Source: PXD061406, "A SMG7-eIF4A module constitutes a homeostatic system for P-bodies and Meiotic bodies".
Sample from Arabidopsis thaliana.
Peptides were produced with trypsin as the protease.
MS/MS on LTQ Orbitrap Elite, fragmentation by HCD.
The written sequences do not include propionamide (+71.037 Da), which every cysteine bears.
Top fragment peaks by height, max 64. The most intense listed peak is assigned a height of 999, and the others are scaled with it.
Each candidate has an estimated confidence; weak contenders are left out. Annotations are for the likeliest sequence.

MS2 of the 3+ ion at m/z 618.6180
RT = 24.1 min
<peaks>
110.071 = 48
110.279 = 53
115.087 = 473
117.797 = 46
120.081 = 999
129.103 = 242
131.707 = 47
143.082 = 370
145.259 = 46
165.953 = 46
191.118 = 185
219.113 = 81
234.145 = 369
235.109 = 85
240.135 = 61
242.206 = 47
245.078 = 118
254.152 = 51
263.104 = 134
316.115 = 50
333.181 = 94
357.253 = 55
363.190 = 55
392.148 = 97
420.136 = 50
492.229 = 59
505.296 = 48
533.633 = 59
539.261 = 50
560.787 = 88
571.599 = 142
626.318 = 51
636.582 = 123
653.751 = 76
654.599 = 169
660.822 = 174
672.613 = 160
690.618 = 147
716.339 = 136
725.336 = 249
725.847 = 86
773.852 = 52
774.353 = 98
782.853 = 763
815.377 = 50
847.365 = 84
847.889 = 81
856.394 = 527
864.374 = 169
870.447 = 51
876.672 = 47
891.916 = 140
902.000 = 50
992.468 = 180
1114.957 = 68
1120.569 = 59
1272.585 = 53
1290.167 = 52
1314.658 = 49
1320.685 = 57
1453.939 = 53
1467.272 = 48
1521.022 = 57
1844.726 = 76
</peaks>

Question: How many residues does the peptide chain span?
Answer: Length: 16 residues.

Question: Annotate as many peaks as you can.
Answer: 234.145 y2, 363.190 y3, 492.229 y4, 864.374 y7, 992.468 y8, 1120.569 y9, 560.787 y9++, 660.822 y11++, 725.336 y12++, 782.853 y13++, 856.394 y14++, 891.916 y15++, 143.082 b2, 129.103 y1-H2O, 716.339 y12-H2O++, 773.852 y13-H2O++, 774.353 y13-NH3++, 847.365 y14-H2O++, 847.889 y14-NH3++, 115.087 a2, 191.118 AF-CO internal, 219.113 AF internal, 235.109 FD-CO internal, 245.078 DE internal, 263.104 FD internal, 316.115 DEA internal, 392.148 FDE internal, 120.081 F immonium

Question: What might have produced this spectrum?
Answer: AAFDEAEKKNEEEESK
Chance of being right: 99%
Other contenders: none in contention

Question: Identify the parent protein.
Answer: Calreticulin-2 (CRT2, Q38858), residues 360 to 375; number of other genes with the same peptide: 3.

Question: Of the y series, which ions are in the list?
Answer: y2, y3, y4, y7, y8, y9, y11, y12, y13, y14 and y15.

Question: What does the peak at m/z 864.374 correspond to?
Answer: The peak at m/z 864.374 belongs to y7, i.e. the last 7 residues (NEEEESK), charge 1+.

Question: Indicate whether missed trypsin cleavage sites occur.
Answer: Cleavage did not occur after K8 and K9; the total is 2.